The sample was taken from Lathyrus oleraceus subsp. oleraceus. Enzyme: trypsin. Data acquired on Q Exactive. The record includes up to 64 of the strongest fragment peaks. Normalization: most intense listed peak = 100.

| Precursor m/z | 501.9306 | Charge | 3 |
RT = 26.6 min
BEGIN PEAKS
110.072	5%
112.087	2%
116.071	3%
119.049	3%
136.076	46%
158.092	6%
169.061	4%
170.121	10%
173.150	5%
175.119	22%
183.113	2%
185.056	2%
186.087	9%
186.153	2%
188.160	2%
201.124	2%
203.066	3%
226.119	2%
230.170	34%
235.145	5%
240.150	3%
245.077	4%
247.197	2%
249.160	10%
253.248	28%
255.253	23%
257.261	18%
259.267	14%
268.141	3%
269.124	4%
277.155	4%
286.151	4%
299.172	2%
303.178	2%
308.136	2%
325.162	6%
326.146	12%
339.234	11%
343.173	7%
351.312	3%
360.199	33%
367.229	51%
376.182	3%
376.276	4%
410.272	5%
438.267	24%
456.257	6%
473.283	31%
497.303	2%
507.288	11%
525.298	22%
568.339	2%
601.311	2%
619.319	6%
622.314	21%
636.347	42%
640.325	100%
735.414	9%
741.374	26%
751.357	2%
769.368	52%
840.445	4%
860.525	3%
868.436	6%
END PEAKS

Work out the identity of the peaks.
y1 at 175.119, y2 at 303.178, y3 at 360.199, y4 at 473.283, y5 at 636.347, y6 at 735.414, b1 at 367.229, b2 at 438.267, b3 at 525.298, b4 at 640.325, b5 at 769.368, b6 at 868.436, b9(2+) at 601.311, y1-NH3 at 158.092, y2-NH3 at 286.151, y3-NH3 at 343.173, y4-NH3 at 456.257, y5-NH3 at 619.319, b3-H2O at 507.288, b4-H2O at 622.314, b5-H2O at 751.357, b5-H2O(2+) at 376.182, a1 at 339.234, a2 at 410.272, a3 at 497.303, a5 at 741.374, a6 at 840.445, int(SD-H2O) at 185.056, int(GQ) at 186.087, int(SD) at 203.066, int(DE) at 245.077, int(YL-CO) at 249.160, int(YL) at 277.155, int(LGQ) at 299.172, Imm-H at 110.072, Imm-R-NH3 at 112.087, Imm-Y at 136.076, intact tag at 230.170

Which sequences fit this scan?
[+229.1629]-HASDEVYLGQR
Probability: 0.99

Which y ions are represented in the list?
y1, y2, y3, y4, y5 and y6.

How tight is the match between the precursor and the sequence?
That is an error of +1.3 ppm, since the calculated m/z is 501.9300.

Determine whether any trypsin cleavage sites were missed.
It has none.